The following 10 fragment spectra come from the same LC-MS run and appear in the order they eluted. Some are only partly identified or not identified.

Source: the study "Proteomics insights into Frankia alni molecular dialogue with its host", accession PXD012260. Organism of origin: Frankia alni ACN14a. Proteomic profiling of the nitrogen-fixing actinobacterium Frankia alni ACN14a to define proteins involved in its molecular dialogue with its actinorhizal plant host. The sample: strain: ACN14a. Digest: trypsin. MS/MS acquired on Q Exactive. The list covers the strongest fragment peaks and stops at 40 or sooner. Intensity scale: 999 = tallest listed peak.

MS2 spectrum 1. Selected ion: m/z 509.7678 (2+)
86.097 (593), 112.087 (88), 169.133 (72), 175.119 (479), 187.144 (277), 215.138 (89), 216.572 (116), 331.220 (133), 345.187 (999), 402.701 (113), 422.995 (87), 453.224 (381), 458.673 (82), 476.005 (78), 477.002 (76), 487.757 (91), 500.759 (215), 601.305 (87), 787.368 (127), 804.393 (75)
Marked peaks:
- 175.119: y1 +R
- 331.220: y2 +R
- 345.187: y6++
- 804.393: y7 +D
- 402.701: y7++
- 453.224: y8++ +T
- 215.138: b2 +LT
- 601.305: y5-NH3
- 787.368: y7-NH3
- 187.144: a2
- 500.759: precursor-H2O++
- 86.097: imm(L/I)
- 112.087: imm(R-NH3)
Peptide call: LTDASAERR (90%)
Measured neutral mass: 1017.521 Da
Order taken from the database: A4-E7

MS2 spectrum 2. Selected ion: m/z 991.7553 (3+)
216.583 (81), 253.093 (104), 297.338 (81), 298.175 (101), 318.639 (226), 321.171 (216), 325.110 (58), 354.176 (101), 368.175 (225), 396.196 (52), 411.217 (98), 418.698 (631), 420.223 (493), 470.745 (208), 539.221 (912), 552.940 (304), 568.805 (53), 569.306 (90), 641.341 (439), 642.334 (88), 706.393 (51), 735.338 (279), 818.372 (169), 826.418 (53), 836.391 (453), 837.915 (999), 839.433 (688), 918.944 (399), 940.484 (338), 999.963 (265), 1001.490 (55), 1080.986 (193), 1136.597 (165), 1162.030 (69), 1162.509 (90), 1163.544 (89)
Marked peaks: none made
Peptide call: unknown
Measured neutral mass: 2972.244 Da

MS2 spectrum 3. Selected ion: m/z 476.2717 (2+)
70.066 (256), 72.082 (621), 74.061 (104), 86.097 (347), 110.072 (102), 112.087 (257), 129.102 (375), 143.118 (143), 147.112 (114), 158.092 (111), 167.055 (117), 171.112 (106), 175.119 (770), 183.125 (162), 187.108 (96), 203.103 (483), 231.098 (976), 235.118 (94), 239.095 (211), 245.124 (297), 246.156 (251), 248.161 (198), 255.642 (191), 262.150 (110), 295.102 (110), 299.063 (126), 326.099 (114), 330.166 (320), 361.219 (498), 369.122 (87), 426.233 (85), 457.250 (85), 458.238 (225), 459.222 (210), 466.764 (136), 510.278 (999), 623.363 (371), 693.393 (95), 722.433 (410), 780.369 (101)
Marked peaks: none made
Peptide call: no confident match
Measured neutral mass: 950.529 Da

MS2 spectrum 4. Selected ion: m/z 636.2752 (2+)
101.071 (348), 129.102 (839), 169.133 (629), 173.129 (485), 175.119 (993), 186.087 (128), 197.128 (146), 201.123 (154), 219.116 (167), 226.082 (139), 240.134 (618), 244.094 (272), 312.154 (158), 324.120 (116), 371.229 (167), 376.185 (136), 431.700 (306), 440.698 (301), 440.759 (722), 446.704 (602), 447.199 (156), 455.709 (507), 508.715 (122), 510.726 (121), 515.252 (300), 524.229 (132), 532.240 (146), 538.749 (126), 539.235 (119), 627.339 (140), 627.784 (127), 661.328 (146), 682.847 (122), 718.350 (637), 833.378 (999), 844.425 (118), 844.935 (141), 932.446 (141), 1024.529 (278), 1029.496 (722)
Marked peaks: none made
Peptide call: not identified
Measured neutral mass: 1270.536 Da
Part of the spectrum fits: QDPVDGGGSDVAR (2+), giving y1 175.119, b2 244.094, y7 661.328, y8 718.350, y9 833.378, y10 932.446, y11 1029.496

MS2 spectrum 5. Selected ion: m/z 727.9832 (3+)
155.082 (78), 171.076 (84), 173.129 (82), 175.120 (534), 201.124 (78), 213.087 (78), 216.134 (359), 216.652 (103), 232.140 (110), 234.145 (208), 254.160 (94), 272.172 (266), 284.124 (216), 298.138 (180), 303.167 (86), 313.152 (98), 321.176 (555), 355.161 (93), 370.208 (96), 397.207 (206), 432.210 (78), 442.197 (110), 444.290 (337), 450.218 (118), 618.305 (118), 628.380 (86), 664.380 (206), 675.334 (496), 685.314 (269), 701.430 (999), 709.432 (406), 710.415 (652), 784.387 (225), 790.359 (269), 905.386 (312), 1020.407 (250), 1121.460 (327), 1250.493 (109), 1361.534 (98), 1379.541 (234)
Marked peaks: none made
Peptide call: not identified
Measured neutral mass: 2180.928 Da

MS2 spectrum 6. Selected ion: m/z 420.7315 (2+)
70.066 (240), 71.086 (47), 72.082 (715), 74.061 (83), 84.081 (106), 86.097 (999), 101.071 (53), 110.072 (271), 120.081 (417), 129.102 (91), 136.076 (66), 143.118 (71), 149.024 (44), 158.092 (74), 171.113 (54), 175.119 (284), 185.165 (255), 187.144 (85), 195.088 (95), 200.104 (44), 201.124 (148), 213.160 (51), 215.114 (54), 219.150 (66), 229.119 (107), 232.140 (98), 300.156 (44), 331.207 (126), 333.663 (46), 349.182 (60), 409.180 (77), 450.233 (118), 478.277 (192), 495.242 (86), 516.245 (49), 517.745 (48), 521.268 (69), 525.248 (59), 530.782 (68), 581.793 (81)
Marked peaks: none made
Peptide call: none found
Measured neutral mass: 839.448 Da

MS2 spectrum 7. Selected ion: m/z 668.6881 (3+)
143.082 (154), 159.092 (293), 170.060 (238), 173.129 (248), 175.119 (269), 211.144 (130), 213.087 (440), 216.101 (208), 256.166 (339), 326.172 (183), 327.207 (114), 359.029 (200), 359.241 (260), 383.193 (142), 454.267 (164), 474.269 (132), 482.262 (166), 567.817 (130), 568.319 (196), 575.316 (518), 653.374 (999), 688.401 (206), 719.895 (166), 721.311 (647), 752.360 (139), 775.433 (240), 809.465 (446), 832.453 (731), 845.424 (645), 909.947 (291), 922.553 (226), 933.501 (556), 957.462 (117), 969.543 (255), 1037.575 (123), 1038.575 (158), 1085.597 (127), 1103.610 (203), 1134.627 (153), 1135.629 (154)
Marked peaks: none made
Peptide call: no confident match
Measured neutral mass: 2003.042 Da
Part of the spectrum fits: SLPDLGVPNLGPR (2+), giving y1 175.119, y6 653.374, y8 809.465, y9 922.553, y10 1037.575, y11 1134.627

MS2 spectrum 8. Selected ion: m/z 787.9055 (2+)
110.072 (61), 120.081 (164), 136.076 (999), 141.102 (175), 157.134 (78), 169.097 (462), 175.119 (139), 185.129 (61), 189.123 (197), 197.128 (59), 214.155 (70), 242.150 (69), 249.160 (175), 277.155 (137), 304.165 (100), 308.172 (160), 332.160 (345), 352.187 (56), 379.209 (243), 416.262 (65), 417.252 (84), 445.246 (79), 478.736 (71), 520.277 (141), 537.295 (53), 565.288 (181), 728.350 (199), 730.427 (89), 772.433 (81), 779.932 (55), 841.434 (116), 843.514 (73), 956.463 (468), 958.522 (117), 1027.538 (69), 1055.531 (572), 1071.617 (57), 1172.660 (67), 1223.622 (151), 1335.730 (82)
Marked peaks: none made
Peptide call: unidentified
Measured neutral mass: 1573.796 Da

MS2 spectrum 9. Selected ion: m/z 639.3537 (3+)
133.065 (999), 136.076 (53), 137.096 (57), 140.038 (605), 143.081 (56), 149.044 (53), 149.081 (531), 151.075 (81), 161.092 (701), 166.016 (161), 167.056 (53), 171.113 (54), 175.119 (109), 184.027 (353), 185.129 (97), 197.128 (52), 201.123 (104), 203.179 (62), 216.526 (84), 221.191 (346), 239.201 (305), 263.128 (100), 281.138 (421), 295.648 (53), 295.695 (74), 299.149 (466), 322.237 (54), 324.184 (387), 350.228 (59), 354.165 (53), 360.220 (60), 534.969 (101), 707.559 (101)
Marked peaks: none made
Peptide call: no confident match
Measured neutral mass: 1915.039 Da

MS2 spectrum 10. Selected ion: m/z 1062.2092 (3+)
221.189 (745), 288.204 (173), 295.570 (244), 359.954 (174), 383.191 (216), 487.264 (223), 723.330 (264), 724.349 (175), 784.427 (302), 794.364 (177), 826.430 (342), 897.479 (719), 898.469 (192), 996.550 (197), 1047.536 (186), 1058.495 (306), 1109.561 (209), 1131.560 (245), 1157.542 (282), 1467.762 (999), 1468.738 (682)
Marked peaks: none made
Peptide call: no reliable match
Measured neutral mass: 3183.606 Da